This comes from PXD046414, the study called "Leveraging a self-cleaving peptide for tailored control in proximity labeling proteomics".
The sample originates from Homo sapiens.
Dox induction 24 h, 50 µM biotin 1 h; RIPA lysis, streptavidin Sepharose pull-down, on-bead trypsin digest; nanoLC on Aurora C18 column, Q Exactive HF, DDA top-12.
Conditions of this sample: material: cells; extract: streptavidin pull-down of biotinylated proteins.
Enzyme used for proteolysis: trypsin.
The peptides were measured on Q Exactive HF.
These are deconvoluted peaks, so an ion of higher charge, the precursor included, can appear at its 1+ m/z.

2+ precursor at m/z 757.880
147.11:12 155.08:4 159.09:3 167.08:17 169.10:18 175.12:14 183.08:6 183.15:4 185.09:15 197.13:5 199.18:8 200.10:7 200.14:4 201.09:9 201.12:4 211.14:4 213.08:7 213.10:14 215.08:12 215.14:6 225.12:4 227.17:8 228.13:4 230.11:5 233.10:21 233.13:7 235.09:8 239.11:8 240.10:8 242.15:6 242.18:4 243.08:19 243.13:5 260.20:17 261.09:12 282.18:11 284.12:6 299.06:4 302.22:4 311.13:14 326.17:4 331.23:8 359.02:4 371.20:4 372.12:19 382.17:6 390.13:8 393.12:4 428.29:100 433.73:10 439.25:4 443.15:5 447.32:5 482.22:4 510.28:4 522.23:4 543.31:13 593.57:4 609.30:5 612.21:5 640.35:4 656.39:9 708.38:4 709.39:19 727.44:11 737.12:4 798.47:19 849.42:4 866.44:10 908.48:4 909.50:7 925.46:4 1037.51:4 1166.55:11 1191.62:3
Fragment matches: 428.29 (y4), 233.10 (a2), 798.47 (y8), 372.12 (b3-H2O), 243.08 (b2-H2O), 169.10 (int. PA), 260.20 (y2), 543.31 (y5), 147.11 (y1), 261.09 (b2), 282.18 (int. PAL), 727.44 (y7), 201.09 (int. EA), 656.39 (y6), 390.13 (b3), 331.23 (y3), 200.10 (int. AQ), 909.50 (y9-NH3), 183.08 (int. EA-H2O), 284.12 (int. DPA), 242.18 (y2-H2O)
Best candidate: EMEAQQAALDPALK
Chance of being right: 0.99
Other contenders: none found
Modifications: none; Bonds covered: 10 of 13; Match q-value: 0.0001; Source protein: Homeobox protein cut-like 1 (CUX1, P39880); Observed mass: 1513.745 Da